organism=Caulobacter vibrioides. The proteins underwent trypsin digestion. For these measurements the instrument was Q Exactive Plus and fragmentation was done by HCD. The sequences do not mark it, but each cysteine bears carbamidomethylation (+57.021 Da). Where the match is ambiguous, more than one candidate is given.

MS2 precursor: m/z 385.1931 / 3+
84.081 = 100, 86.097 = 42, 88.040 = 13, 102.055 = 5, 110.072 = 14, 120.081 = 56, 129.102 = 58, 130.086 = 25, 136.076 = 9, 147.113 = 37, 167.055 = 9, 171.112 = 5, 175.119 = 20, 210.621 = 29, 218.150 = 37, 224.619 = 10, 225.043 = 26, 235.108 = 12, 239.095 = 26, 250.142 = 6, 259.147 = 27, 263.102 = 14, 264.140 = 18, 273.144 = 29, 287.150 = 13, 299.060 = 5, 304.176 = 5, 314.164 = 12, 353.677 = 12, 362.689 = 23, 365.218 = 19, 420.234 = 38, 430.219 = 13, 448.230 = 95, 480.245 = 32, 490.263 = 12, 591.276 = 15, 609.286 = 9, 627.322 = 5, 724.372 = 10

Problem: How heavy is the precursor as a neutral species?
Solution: A neutral mass of 1152.557 Da follows from (m/z − 1.00728) × 3.

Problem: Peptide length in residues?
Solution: 10 residues in total.

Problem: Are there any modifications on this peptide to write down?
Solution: No modification to report.

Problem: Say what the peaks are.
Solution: y1 +K = 147.11; y2 +A = 218.15; y3 +F = 365.22; y4 +D = 480.25; y5 +E = 609.29; y6++ +P = 353.68; b2 +FR = 304.18; b4 +GS = 448.23; b4++ = 224.62; b5++ +P = 273.14; y1-H2O = 129.10; y1-NH3 = 130.09; y5-H2O = 591.28; b2-NH3 = 287.15; b4-H2O = 430.22; b5-H2O++ = 264.14; a4 = 420.23; int(DF-CO) = 235.11; int(DF) = 263.10; imm K-NH3 = 84.08; imm D = 88.04; imm E = 102.06; imm F = 120.08

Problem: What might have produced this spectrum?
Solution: FRGSPEDFAK - 0.99

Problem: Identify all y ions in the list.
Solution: y1, y2, y3, y4, y5 and y6.

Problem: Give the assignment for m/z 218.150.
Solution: m/z 218.150 is labelled y2, which refers to the last 2 residues (AK), charge 1+.

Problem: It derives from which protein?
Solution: DUF4198 domain-containing protein (CCNA_03157, A0A0H3CE32), residues 127 to 136.

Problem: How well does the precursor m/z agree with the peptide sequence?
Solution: By calculation the m/z is 385.1927, which means an error of +1.0 ppm.